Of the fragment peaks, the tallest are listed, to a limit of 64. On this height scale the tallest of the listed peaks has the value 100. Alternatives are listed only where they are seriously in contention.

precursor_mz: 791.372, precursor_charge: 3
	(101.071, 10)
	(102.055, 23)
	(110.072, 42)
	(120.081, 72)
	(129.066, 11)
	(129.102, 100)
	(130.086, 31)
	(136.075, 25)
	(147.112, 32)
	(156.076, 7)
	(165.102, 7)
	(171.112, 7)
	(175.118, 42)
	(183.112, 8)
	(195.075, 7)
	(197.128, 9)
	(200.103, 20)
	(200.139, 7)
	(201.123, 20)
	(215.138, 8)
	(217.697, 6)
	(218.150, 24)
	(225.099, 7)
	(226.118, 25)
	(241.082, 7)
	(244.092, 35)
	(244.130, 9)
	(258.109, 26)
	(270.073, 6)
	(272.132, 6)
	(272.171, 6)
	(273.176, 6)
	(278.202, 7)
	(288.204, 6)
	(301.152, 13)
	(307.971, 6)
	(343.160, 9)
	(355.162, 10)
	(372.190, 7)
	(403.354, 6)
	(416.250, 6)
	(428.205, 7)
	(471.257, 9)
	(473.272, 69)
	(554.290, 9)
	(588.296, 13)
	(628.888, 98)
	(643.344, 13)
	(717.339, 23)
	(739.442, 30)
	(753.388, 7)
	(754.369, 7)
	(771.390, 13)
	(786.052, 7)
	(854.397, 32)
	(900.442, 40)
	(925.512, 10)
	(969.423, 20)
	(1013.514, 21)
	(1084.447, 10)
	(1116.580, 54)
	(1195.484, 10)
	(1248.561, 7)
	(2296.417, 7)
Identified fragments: [(147.112, "y1"), (218.150, "y2"), (416.250, "y4"), (473.272, "y5"), (588.296, "y6"), (717.339, "y7"), (854.397, "y8"), (969.423, "y9"), (1084.447, "y10"), (244.130, "b2"), (372.190, "b3"), (471.257, "b4"), (643.344, "b6"), (771.390, "b7"), (900.442, "b8"), (1013.514, "b9"), (129.102, "y1-H2O"), (130.086, "y1-NH3"), (200.139, "y2-H2O"), (201.123, "y2-NH3"), (1195.484, "y11-NH3"), (226.118, "b2-H2O"), (355.162, "b3-NH3"), (554.290, "b5-H2O"), (753.388, "b7-H2O"), (754.369, "b7-NH3"), (200.103, "internal-AQ"), (244.092, "internal-DQ"), (258.109, "internal-QE"), (301.152, "internal-TAQ"), (343.160, "internal-DQV"), (101.071, "imm Q"), (102.055, "imm E"), (110.072, "imm H"), (120.081, "imm F")]
Proposed peptide: KDQVTAQEIFQDN(deam)HEDGPTAK
Probability: 99%
Modifications: deamidation on N13
Chemical formula: C100H154N28O39
Calculated monoisotopic mass: 2371.0928 Da
Share of listed intensity explained: 66%
Backbone bonds with an ion: 16 of 20
Precursor neutral mass: 2371.094 Da
Residues the ladder does not order: K1-D2, T5-A6, F10-Q11, P18-T19

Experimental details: Taxonomy: Homo sapiens. Experimental condition: strain: HCT116; material: cultured cells; extract: cytoplasmic fraction; treatment: untreated; method: shotgun LC-MS/MS, Q Exactive. Peptides were produced with trypsin as the protease. Fragmentation mode: HCD.